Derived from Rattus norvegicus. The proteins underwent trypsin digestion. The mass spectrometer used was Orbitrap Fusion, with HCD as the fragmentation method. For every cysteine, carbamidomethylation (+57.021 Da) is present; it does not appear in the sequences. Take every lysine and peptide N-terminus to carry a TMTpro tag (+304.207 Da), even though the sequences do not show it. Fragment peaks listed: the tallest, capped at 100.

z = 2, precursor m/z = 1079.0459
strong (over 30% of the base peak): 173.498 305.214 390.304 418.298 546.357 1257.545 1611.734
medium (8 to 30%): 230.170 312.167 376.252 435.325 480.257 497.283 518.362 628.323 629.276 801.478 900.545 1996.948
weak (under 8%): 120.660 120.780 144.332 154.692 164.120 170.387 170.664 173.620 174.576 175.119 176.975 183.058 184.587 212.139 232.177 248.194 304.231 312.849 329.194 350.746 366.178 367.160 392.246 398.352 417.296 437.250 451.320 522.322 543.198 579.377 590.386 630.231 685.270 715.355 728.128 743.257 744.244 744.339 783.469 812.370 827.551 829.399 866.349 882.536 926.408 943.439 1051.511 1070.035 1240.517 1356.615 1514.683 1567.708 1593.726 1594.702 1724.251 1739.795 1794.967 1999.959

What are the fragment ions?
y1 +R 175.119; y3 +GP 329.194; y5 +PA 497.283; y6 +M 628.323; y7 +S 715.355; y8 +N 829.399; y9 +N 943.439; y12 +PGC 1257.545; y12(2+) 629.276; y13 +V 1356.615; y15 +GT 1514.683; y16 +P 1611.734; y17 +Q 1739.795; b1 +I 418.298; b2 +Q 546.357; b5 +PGT 801.478; b6 +V 900.545; y3-NH3 312.167; y5-NH3 480.257; y8-NH3 812.370; y9-NH3 926.408; y12-NH3 1240.517; y16-H2O 1593.726; y16-NH3 1594.702; b5-H2O 783.469; b6-H2O 882.536; a1 390.304; a2 518.362; p-H2O(2+) 1070.035; internal-PGCNN 543.198; internal-PGCNNS 630.231; cleaved tag 305.214

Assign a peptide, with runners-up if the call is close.
IQPGTVPGCNNSMPAGPR
Probability: 99%

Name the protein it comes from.
Phospholipid phosphatase-related protein type 4 (Plppr4, Q7TMB7), residues 506 to 523.

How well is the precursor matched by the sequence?
The error is -0.9 ppm, given a calculated m/z of 1079.0468.

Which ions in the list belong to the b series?
b1, b2, b5 and b6.